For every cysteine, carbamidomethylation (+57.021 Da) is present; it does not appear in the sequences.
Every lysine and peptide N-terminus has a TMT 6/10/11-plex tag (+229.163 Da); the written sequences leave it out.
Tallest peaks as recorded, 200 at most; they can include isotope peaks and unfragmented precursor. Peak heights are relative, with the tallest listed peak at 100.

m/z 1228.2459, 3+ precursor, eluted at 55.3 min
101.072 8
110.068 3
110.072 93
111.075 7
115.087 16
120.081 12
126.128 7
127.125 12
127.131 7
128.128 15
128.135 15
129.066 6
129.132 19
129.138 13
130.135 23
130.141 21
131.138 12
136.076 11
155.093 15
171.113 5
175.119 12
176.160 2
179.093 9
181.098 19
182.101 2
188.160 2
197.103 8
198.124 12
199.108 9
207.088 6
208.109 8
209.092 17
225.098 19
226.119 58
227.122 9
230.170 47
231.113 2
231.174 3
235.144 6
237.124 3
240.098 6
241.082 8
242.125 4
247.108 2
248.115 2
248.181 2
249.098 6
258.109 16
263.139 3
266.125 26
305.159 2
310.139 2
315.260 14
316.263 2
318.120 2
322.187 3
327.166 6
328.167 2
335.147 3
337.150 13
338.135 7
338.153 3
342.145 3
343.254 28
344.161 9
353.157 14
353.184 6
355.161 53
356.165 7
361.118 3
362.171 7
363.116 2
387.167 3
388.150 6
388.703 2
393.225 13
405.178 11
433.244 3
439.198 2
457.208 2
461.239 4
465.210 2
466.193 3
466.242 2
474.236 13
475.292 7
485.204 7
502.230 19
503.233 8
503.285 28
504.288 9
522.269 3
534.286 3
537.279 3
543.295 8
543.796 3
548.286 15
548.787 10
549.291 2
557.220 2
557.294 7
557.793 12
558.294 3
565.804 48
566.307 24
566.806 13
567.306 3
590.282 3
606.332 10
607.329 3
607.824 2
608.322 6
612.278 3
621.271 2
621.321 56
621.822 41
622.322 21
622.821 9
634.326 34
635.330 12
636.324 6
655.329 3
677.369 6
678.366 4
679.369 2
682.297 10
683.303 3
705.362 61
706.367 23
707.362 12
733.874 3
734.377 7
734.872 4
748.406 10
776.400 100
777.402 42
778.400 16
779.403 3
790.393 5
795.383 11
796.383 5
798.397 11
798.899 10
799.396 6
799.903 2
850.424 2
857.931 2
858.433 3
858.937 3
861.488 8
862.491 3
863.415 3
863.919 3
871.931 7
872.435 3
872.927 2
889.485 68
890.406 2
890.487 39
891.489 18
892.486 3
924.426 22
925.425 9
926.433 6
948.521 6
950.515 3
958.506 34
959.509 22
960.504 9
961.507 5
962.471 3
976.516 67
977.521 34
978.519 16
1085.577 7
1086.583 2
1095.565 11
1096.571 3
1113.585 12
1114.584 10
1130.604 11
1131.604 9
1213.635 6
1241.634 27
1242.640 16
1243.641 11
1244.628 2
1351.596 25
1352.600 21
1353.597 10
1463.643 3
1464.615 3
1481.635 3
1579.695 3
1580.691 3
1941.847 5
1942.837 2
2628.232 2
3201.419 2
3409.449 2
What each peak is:
y1	175.119
y2	322.187
y3	393.225
y4	522.269
y5	682.297
y6	795.383
y7	924.426
y11	1351.596
y13	1579.695
b1	343.254
b2	503.285
b3	634.326
b4	705.362
b5	776.400
b6	889.485
b7	976.516
b8	1113.585
b8^2+	557.294
b9	1241.634
b9^2+	621.321
b11^2+	733.874
b12^2+	798.397
b13^2+	871.931
y2-NH3	305.159
b7-H2O	958.506
b8-H2O	1095.565
b8-H2O^2+	548.286
b13-NH3^2+	863.415
b15-NH3^2+	962.471
a1	315.260
a2	475.292
a3	606.332
a4	677.369
a5	748.406
a6	861.488
a7	948.521
a8	1085.577
a9	1213.635
internal PT-CO	171.113
internal PT-H2O	181.098
internal SH-CO	197.103
internal QP-CO	198.124
internal PT	199.108
internal SH-H2O	207.088
internal SH	225.098
internal QP	226.119
internal YV-CO	235.144
internal QE-H2O	240.098
internal QE	258.109
internal YV	263.139
internal HQ	266.125
internal SHQ-H2O	335.147
internal PQE-H2O	337.150
internal PTY-H2O	344.161
internal SHQ	353.157
internal PQE	355.161
internal CEA	361.118
internal PTY	362.171
internal CMA	363.116
internal QEF-H2O	387.167
internal QEF	405.178
internal PTYV	461.239
internal LSHQ	466.242
internal PQEF	502.230
internal PTNDE	557.220
internal PTYVE	590.282
immonium Q	101.072
immonium H	110.072
immonium F	120.081
immonium Y	136.076
tag ion	230.170
tag reporter	126.128
tag reporter	127.125
tag reporter	127.131
tag reporter	128.128
tag reporter	128.135
tag reporter	129.132
tag reporter	129.138
tag reporter	130.135
tag reporter	130.141
tag reporter	131.138
immonium H isotope	111.075
internal PT-H2O isotope	182.101
internal QP isotope	227.122
tag ion isotope	231.174
a1 isotope	316.263
internal PQE-H2O isotope	338.153
internal PQE isotope	356.165
internal PQEF isotope	503.233
b2 isotope	504.288
b8-H2O^2+ isotope	548.787
b8-H2O^2+ 2nd isotope	549.291
b9^2+ isotope	621.822
b9^2+ 2nd isotope	622.322
b9^2+ 3rd isotope	622.821
b3 isotope	635.330
y5 isotope	683.303
b4 isotope	706.367
b5 isotope	777.402
b5 2nd isotope	778.400
b5 3rd isotope	779.403
y6 isotope	796.383
b12^2+ isotope	798.899
b12^2+ 2nd isotope	799.396
b12^2+ 3rd isotope	799.903
a6 isotope	862.491
b13-NH3^2+ isotope	863.919
b13^2+ isotope	872.435
b6 isotope	890.487
b6 2nd isotope	891.489
b6 3rd isotope	892.486
y7 isotope	925.425
y7 2nd isotope	926.433
b7-H2O isotope	959.509
b7-H2O 2nd isotope	960.504
b7-H2O 3rd isotope	961.507
b7 isotope	977.521
b7 2nd isotope	978.519
a8 isotope	1086.583
b8-H2O isotope	1096.571
b8 isotope	1114.584
b9 isotope	1242.640
b9 2nd isotope	1243.641
y11 isotope	1352.600
y11 2nd isotope	1353.597
y13 isotope	1580.691
Shortlist:
1. LCMAALSHQPQEFPTYVEPTNDEICEAFR (0.99)
PTMs: only the fixed ones
Calculated mass: 3681.7105 Da
Error: +1.5 ppm
Explained intensity: 82%
Bonds covered: 21 of 28
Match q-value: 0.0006
Source protein: Vitamin D-binding protein (Gc, P21614)
Protein positions: 121-149
Observed mass: 3681.716 Da

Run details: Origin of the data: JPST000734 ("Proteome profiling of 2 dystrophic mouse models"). Biological source: Mus musculus. Conditions of this sample: strain: C57BL/6 background; material: tibialis anterior muscle; health: mixed: healthy and Duchenne muscular dystrophy models; time: 16 weeks of age; multiplexed genotypes: wild type, mdx, mdx52 (3 mice each); fraction: IEF fraction 39. Protease used: trypsin. Spectra from Q Exactive, fragmentation method HCD.